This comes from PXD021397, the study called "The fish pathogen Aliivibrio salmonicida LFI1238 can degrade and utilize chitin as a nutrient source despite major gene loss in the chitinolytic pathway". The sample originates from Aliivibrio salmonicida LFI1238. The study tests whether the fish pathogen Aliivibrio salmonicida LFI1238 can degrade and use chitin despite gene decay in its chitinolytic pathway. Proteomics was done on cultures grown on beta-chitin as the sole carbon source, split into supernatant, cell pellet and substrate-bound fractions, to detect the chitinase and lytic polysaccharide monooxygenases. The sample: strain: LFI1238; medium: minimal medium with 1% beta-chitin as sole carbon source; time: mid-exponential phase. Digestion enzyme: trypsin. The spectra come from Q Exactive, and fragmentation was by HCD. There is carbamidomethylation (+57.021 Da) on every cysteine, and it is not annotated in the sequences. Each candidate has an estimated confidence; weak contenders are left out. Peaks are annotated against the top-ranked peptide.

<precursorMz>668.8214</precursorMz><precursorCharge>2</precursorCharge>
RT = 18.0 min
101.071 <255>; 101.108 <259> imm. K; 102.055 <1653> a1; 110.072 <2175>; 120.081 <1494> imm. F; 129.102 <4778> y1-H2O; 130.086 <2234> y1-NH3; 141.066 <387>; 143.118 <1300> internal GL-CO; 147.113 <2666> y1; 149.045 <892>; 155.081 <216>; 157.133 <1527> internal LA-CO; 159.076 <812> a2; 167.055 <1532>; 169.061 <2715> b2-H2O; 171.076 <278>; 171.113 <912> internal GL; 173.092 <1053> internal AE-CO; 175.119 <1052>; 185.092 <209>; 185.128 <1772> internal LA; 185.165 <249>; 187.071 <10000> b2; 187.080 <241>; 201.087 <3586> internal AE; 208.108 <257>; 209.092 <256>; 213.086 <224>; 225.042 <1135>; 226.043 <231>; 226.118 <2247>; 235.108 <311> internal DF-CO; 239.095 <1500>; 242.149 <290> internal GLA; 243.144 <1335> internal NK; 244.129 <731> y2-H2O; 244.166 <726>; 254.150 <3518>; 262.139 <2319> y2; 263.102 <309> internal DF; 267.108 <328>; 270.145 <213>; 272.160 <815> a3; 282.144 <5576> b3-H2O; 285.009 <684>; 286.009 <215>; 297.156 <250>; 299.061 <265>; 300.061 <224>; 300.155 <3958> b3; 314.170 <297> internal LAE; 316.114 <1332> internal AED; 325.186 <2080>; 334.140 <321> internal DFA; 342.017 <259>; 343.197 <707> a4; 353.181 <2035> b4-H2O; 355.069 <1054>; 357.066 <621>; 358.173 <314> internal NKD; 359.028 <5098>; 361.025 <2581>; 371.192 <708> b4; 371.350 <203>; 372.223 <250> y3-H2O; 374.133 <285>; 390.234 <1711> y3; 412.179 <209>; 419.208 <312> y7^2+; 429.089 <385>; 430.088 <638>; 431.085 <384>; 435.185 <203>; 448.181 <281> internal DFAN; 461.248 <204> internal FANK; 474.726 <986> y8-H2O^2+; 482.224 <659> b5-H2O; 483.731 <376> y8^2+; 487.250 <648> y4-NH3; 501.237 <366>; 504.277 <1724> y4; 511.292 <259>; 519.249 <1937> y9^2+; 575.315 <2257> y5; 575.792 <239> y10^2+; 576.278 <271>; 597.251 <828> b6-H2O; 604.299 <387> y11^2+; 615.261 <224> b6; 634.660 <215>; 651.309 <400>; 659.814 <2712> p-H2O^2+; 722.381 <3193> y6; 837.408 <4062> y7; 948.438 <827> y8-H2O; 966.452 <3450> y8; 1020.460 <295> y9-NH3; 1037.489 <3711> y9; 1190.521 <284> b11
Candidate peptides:
* EGLAEDFANKDK (secure)
Mods: none | Molecular formula: C57H89N15O22 | Mass error: -1.8 ppm | Share of listed intensity explained: 72% | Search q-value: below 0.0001 | Protein: Chaperone protein HtpG (htpG, B6EHJ9) | Observed mass: 1335.628 Da